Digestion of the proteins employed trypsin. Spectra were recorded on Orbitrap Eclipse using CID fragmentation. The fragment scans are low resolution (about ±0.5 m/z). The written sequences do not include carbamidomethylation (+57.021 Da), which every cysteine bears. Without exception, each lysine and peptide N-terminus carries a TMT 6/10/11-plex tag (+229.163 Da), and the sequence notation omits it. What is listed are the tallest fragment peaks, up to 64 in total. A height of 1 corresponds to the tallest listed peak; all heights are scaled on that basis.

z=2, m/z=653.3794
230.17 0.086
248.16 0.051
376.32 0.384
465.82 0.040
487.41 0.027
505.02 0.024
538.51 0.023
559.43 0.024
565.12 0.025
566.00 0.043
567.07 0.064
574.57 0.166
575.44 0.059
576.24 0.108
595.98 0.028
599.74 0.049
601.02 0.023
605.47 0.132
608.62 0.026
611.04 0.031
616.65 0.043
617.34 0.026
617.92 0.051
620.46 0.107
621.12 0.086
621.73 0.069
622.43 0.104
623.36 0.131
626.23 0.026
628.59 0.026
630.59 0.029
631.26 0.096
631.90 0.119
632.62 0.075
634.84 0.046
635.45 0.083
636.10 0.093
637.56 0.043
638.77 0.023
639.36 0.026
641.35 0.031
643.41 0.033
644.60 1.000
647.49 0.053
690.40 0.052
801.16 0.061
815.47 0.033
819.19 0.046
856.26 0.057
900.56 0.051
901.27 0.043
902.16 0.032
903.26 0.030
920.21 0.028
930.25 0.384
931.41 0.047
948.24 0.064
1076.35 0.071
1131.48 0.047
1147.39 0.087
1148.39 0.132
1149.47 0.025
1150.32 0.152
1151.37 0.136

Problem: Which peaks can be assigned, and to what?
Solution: y1 +K at 376.32; y2 +E at 505.02; y3 +A at 576.24; y4 +N at 690.40; y5 +E at 819.19; b6 at 930.25; p-H2O++ at 644.60; b6 13C at 931.41

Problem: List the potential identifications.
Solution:
#1 TRENAEK (confidence 90%)

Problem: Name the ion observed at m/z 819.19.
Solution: m/z 819.19, ion y5, the last 5 residues (ENAEK), charge 1+.

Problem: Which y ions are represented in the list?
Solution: y1, y2, y3, y4 and y5.